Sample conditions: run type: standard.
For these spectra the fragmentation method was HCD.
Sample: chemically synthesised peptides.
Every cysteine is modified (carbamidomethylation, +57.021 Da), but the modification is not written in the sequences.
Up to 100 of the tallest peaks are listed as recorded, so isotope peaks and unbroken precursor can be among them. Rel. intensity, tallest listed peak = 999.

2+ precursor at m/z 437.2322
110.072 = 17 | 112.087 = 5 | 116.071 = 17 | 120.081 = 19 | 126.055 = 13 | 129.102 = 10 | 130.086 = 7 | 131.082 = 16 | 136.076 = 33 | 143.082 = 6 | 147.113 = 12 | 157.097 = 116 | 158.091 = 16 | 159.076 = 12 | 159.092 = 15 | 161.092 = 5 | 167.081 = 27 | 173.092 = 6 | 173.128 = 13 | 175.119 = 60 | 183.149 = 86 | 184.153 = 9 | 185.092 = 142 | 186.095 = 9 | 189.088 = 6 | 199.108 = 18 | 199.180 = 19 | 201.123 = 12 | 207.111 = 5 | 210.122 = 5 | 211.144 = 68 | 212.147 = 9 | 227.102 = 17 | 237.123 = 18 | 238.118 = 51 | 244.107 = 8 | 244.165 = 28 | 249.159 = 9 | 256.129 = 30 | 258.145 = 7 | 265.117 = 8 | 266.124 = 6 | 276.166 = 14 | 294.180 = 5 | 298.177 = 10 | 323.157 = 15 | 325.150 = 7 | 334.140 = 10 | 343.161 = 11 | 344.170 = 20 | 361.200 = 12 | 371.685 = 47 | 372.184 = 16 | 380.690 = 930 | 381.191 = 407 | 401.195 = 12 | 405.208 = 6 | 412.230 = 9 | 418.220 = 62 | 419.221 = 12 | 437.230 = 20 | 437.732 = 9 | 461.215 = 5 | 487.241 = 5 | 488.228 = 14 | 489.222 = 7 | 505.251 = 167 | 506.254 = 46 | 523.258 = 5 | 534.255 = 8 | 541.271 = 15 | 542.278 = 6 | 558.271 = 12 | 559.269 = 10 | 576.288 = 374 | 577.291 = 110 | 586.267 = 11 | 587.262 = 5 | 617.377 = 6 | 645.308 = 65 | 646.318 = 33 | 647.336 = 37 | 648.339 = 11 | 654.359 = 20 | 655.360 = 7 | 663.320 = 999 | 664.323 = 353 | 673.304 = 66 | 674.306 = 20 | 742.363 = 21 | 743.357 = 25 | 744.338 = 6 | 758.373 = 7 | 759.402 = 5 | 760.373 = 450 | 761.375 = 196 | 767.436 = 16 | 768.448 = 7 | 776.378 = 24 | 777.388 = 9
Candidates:
1. IPSASGWR, probability 99%
Calculated monoisotopic mass: 872.4505 Da
Precursor error: -0.7 ppm
Share of listed intensity explained: 88%
Precursor neutral mass: 872.450 Da
Stretches of unproven order: none
What each peak is:
112.087	Imm-R-17
131.082	int. SA-28
157.097	int. PS-28
158.091	y1-17
159.076	int. SA
159.092	Imm-W
167.081	int. PS-18
175.119	y1
183.149	a2
184.153	a2 iso1
185.092	int. PS
186.095	int. PS iso1
211.144	b2
212.147	b2 iso1
238.118	int. PSA-18
244.107	int. GW
256.129	int. PSA
298.177	b3
323.157	y6-18(2+)
343.161	int. PSAS
344.170	y2-17
361.200	y2
371.685	y7-18(2+)
372.184	y7-18(2+) iso1
380.690	y7(2+)
381.191	y7(2+) iso1
401.195	y3-17
418.220	y3
419.221	y3 iso1
437.230	parent(2+)
437.732	parent(2+) iso1
487.241	y4-18
488.228	y4-17
505.251	y4
506.254	y4 iso1
576.288	y5
577.291	y5 iso1
645.308	y6-18
646.318	y6-18 iso1
663.320	y6
664.323	y6 iso1
742.363	y7-18
760.373	y7
761.375	y7 iso1